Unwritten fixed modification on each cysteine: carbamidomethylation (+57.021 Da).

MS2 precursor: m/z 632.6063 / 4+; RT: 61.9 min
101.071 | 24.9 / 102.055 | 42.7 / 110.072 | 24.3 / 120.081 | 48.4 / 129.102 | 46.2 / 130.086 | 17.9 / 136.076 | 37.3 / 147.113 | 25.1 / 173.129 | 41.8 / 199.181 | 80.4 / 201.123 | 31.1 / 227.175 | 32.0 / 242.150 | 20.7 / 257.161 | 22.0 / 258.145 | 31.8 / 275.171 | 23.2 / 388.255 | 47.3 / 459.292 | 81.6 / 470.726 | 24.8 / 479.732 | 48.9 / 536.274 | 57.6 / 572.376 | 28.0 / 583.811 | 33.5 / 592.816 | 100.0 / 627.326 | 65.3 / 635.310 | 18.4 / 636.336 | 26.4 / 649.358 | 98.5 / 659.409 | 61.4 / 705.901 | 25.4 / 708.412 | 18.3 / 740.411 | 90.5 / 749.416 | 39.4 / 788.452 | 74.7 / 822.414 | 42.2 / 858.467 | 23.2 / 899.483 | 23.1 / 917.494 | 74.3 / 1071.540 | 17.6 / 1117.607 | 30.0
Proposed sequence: LLPLHHM[Oxidation]PTQLLSIEESLALQK (99%)
Calculated mass: 2526.3880 Da
Explained intensity: 76%
Bonds covered: 14 of 21
Protein match: DNA-directed RNA polymerase II subunit GRINL1A (POLR2M, P0CAP2)
Fragment assignments: 147.113 -> y1, 275.171 -> y2, 388.255 -> y3, 459.292 -> y4, 572.376 -> y5, 659.409 -> y6, 788.452 -> y7, 917.494 -> y8, 1117.607 -> y10, 227.175 -> b2, 858.467 -> b7, 592.816 -> b10^2, 649.358 -> b11^2, 705.901 -> b12^2, 749.416 -> b13^2, 129.102 -> y1-18, 130.086 -> y1-17, 257.161 -> y2-18, 258.145 -> y2-17, 899.483 -> y8-18, 583.811 -> b10-18^2, 740.411 -> b13-18^2, 199.181 -> a2, 173.129 -> internal LS-28, 201.123 -> internal LS, 242.150 -> internal QL, 101.071 -> imm. Q, 102.055 -> imm. E, 110.072 -> imm. H

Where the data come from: Species of origin: Homo sapiens. Sample details: strain: HEK293; material: cells; fraction: 08. The proteins had been digested by trypsin. Note that fragmentation was by HCD.